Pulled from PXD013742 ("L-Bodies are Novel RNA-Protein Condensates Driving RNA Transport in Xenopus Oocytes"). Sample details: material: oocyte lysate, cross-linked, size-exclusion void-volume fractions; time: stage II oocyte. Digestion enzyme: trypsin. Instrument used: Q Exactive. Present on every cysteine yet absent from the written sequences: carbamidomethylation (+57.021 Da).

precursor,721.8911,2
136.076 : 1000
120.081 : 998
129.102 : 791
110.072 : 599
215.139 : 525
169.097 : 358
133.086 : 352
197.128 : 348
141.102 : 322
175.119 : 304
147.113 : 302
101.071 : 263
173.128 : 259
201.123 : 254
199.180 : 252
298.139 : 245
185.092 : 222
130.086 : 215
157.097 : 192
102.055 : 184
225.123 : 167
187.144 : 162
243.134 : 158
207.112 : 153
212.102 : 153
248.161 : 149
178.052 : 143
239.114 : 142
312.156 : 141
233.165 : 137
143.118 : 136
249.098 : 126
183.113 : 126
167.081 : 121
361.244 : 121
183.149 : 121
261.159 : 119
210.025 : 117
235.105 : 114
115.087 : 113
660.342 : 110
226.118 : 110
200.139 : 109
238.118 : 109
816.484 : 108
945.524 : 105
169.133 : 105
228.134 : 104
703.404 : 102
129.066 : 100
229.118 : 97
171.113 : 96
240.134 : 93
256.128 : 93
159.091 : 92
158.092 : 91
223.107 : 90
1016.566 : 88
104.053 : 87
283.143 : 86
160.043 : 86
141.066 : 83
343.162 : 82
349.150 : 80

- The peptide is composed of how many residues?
  Number of residues: 13.

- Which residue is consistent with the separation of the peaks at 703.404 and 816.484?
  The separation is 113.080, consistent with leucine or isoleucine (L/I) at residue mass 113.084.

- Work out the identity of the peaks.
  147.113 -> y1, 248.161 -> y2, 361.244 -> y3, 703.404 -> y6, 816.484 -> y7, 945.524 -> y8, 1016.566 -> y9, 243.134 -> b2, 129.102 -> y1-18, 130.086 -> y1-17, 225.123 -> b2-18, 312.156 -> b3-18, 102.055 -> a1, 215.139 -> a2

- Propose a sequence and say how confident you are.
  ELSPAELDNILTK [confident]